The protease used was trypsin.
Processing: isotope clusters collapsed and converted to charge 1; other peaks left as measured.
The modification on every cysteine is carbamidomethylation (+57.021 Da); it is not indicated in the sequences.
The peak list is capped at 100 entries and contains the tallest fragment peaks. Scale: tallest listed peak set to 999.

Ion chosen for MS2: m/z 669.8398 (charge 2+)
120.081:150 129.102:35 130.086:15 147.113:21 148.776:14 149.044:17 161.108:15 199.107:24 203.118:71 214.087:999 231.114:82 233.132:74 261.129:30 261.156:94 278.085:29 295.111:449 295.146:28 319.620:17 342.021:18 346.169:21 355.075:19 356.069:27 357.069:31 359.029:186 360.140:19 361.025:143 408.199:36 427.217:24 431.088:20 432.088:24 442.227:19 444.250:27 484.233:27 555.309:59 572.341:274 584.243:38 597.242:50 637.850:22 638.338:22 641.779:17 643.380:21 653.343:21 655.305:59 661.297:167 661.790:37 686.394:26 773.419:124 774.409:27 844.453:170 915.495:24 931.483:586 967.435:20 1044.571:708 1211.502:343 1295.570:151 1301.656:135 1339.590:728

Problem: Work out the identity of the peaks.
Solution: 120.081 is imm F, 129.102 is y1-H2O, 130.086 is y1-NH3, 147.113 is y1, 199.107 is int PT, 231.114 is b2-CH4SO, 233.132 is int M[Oxidation]I-CO, 261.129 is int M[Oxidation]I, 261.156 is y2, 295.111 is b2, 408.199 is b3, 555.309 is y5-NH3, 572.341 is y5, 773.419 is y7, 844.453 is y8, 931.483 is y9, 1044.571 is y10

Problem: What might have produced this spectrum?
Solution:
  FM[Oxidation]ISASNPTLNK (secure, 99%)

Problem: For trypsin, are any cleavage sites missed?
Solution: The peptide contains none.

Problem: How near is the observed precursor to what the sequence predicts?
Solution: The error is +0.1 ppm relative to the theoretical m/z of 669.8397.

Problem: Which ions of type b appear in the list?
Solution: b2 and b3.

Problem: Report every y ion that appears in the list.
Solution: y1, y2, y5, y7, y8, y9 and y10.